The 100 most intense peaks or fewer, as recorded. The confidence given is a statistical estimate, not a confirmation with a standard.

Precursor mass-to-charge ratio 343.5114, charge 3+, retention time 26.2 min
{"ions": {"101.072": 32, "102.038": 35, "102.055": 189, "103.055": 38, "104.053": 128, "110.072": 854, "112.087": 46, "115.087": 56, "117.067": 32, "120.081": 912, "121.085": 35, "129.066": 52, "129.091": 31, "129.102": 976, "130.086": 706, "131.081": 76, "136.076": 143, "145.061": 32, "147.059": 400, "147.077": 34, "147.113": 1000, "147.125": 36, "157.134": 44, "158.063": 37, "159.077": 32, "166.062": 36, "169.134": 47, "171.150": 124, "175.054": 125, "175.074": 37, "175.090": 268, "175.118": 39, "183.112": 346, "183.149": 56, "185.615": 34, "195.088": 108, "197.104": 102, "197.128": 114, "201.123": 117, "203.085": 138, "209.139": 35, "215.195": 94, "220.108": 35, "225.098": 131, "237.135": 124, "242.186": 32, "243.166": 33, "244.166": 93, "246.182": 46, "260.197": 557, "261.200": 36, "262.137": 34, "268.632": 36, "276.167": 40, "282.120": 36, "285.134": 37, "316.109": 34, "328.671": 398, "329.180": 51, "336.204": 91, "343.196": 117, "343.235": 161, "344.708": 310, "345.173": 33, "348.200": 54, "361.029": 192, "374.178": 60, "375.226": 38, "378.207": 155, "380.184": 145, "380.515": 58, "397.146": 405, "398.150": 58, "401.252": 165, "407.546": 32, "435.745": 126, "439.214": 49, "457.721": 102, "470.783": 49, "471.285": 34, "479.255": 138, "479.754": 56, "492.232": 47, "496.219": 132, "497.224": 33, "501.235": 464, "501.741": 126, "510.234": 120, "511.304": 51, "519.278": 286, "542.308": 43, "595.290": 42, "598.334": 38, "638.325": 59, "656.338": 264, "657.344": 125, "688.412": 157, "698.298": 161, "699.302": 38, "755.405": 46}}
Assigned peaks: 147.113 y1 +K | 260.197 y2 +L | 375.226 y3 +D | 519.278 y5 +GS | 656.338 y6 +H | 328.671 y6^2+ | 755.405 y7 +V | 378.207 y7^2+ | 175.054 b2 +AC | 129.102 y1-H2O | 130.086 y1-NH3 | 242.186 y2-H2O | 243.166 y2-NH3 | 638.325 y6-H2O | 147.059 a2 | 282.120 internal-HGS | 336.204 internal-VVH | 397.146 internal-HGSD | 439.214 internal-CVVH | 110.072 imm. H | 261.200 y2 iso1 | 398.150 internal-HGSD iso1 | 657.344 y6 iso1
Rank 1: ACVVHGSDLK - 0.99
Calculated mass: 1027.5121 Da
Precursor error: +0.3 ppm
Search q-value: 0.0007
Observed mass: 1027.512 Da
Residues whose order the peaks leave open: A1-C2, G6-S7

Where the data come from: Species: Mus musculus. Experimental condition: strain: C57BL/10J; extract: SDS lysate, MED FASP LysC and trypsin digest. Proteins were cut into peptides with trypsin. The instrument in this experiment was Q Exactive HF; ions were fragmented by HCD.